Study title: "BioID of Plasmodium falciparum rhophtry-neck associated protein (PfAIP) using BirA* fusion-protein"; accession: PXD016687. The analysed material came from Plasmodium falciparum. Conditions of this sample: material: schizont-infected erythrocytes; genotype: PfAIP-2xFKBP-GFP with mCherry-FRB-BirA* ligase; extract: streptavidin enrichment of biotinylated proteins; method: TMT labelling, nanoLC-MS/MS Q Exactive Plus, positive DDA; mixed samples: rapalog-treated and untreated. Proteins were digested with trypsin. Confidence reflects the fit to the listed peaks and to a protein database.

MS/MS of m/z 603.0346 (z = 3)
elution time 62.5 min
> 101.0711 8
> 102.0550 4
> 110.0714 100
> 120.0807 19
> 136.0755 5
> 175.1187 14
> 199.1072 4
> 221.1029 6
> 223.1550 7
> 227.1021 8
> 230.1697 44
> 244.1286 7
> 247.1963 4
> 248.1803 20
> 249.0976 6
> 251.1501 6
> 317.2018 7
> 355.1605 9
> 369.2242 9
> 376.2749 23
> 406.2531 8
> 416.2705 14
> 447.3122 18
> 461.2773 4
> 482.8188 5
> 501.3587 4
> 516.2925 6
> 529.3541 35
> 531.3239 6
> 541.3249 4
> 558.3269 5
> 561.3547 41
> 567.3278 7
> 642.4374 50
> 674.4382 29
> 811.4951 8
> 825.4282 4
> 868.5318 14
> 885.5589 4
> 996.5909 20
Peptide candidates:
1) [+229.1629]-SVILPEQHLNAK[+229.1629] - 99%
Precursor error: +2.8 ppm
Backbone bonds with an ion: 10 of 11
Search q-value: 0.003
Taxon: Plasmodium falciparum
Annotation:
- 101.0711: imm. Q
- 102.0550: imm. E
- 110.0714: imm. H
- 199.1072: internal PE-CO
- 223.1550: internal HL-CO
- 227.1021: internal PE
- 230.1697: tag ion
- 251.1501: internal HL
- 317.2018: b(1)
- 355.1605: internal PEQ
- 376.2749: y(1)
- 406.2531: y(5)²⁺
- 416.2705: b(2)
- 447.3122: y(2)
- 501.3587: a(3)
- 529.3541: b(3)
- 558.3269: b(8)-H2O²⁺
- 561.3547: y(3)
- 567.3278: b(8)²⁺
- 642.4374: b(4)
- 674.4382: y(4)
- 811.4951: y(5)
- 868.5318: b(6)
- 996.5909: b(7)